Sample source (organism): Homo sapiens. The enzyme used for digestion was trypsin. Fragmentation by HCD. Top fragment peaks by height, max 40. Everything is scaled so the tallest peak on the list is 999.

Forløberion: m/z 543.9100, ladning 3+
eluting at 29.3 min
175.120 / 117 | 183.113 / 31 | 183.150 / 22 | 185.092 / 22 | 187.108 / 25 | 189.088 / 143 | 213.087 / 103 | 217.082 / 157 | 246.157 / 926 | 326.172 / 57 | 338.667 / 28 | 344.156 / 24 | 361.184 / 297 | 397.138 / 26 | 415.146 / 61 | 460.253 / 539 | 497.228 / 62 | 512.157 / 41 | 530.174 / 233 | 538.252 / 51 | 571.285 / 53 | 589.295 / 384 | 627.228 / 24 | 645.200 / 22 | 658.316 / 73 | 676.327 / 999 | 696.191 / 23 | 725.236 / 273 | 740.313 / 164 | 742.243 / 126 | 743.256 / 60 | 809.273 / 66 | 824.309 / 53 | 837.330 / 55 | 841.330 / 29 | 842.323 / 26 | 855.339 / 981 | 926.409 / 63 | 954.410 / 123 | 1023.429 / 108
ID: IPDPDSDDVSEVDAR
How sure: 99%
Formula: C66H104N18O30 | Calculated mass: 1628.7166 Da | Precursor error: -5.2 ppm | Share of listed intensity explained: 87% | Measured neutral mass: 1628.708 Da
Interpreted peaks: 175.120 -> y1, 183.150 -> a2, 185.092 -> PD-CO internal, 187.108 -> VS internal, 189.088 -> SE-CO internal, 213.087 -> PD internal, 217.082 -> SE internal, 246.157 -> y2, 326.172 -> b3, 338.667 -> y6^2+, 344.156 -> y3-NH3, 361.184 -> y3, 415.146 -> DPDS internal, 460.253 -> y4, 530.174 -> PDSDD internal, 538.252 -> b5, 571.285 -> y5-H2O, 589.295 -> y5, 627.228 -> PDPDSD internal, 658.316 -> y6-H2O, 676.327 -> y6, 740.313 -> b7, 837.330 -> b8-H2O, 855.339 -> b8, 926.409 -> a9, 954.410 -> b9, 1023.429 -> b10-H2O